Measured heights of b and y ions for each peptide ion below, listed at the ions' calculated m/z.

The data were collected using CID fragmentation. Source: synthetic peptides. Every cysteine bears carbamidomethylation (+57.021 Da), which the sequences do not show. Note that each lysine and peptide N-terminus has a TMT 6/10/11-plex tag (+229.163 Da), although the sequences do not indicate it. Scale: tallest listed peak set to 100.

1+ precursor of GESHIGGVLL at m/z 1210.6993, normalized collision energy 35
```
416.234 | 6 b2
503.266 | 7 b3
640.325 | 45 b4
708.440 | 4 y7
753.409 | 49 b5
795.472 | 5 y8
810.431 | 17 b6
867.452 | 35 b7
924.515 | 2 y9
966.521 | 100 b8
1079.605 | 84 b9
```

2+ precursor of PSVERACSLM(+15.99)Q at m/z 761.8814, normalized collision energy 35
```
615.329 | 50 b9 2+
642.366 | 25 b4
688.847 | 100 b10 2+
1229.651 | 50 b9
```

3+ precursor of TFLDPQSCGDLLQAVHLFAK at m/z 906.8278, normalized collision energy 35
```
331.218 | 4 b1
376.276 | 21 y1
422.766 | 7 y5 2+
447.313 | 13 y2
472.300 | 4 y6 2+
478.286 | 4 b2
507.819 | 2 y7 2+
571.848 | 2 y8 2+
591.370 | 10 b3
594.381 | 37 y3
628.390 | 6 y9 2+
706.397 | 81 b4
707.465 | 52 y4
742.445 | 7 y11 2+
803.450 | 4 b5
844.524 | 38 y5
850.971 | 5 y13 2+
894.487 | 6 y14 2+
931.509 | 11 b6
943.593 | 14 y6
958.517 | 2 y15 2+
1007.043 | 100 y16 2+
1014.630 | 12 y7
1018.541 | 7 b7
1063.051 | 28 b17 2+
1064.557 | 12 y17 2+
1121.099 | 4 y18 2+
1142.688 | 8 y8
1178.571 | 3 b8
1255.772 | 4 y9
1350.620 | 10 b10
1368.856 | 1 y10
1463.704 | 4 b11
1576.788 | 4 b12
1704.846 | 2 b13
1775.884 | 2 b14
1874.952 | 5 b15
```

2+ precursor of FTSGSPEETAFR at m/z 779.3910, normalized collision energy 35
```
322.187 | 6 y2
376.682 | 11 y6 2+
377.239 | 43 b1
393.224 | 9 y3
478.286 | 37 b2
494.272 | 89 y4
565.318 | 35 b3
591.275 | 1 y11 2+
622.340 | 29 b4
623.315 | 86 y5
709.372 | 90 b5
752.357 | 7 y6
806.425 | 2 b6
849.410 | 61 y7
935.467 | 99 b7
936.442 | 48 y8
993.464 | 48 y9
1064.510 | 100 b8
1080.496 | 98 y10
1165.557 | 28 b9
1181.543 | 93 y11
1236.595 | 47 b10
1383.663 | 49 b11
```

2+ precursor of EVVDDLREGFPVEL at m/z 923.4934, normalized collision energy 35
```
359.213 | 11 b1
360.213 | 1 y3
457.266 | 13 y4
458.281 | 14 b2
528.798 | 2 b7 2+
557.350 | 11 b3
593.319 | 2 b8 2+
621.830 | 3 b9 2+
672.377 | 31 b4
695.364 | 10 b10 2+
743.891 | 10 b11 2+
787.404 | 93 b5
793.425 | 17 b12 2+
857.946 | 57 b13 2+
900.488 | 7 b6
946.499 | 8 y8
1056.589 | 3 b7
1059.583 | 100 y9
1174.610 | 26 y10
1185.631 | 2 b8
1242.653 | 2 b9
1289.637 | 6 y11
1388.706 | 15 y12
1389.721 | 19 b10
1487.774 | 7 y13
```

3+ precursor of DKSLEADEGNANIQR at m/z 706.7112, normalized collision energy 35
```
301.174 | 2 y5 2+
303.178 | 2 y2
345.197 | 11 b1
395.247 | 5 b3 2+
416.262 | 2 y3
451.789 | 16 b4 2+
516.310 | 40 b5 2+
530.305 | 11 y4
544.260 | 2 y10 2+
551.829 | 16 b6 2+
601.342 | 11 y5
608.781 | 12 y11 2+
609.343 | 100 b7 2+
665.323 | 7 y12 2+
673.864 | 25 b8 2+
715.385 | 5 y6
759.396 | 16 b10 2+
772.406 | 21 y7
789.487 | 2 b3
794.915 | 9 b11 2+
851.936 | 21 b12 2+
887.468 | 23 y14 2+
901.449 | 32 y8
902.571 | 11 b4
908.478 | 12 b13 2+
972.507 | 19 b14 2+
1016.476 | 7 y9
1087.513 | 14 y10
1216.555 | 5 y11
1217.678 | 4 b7
```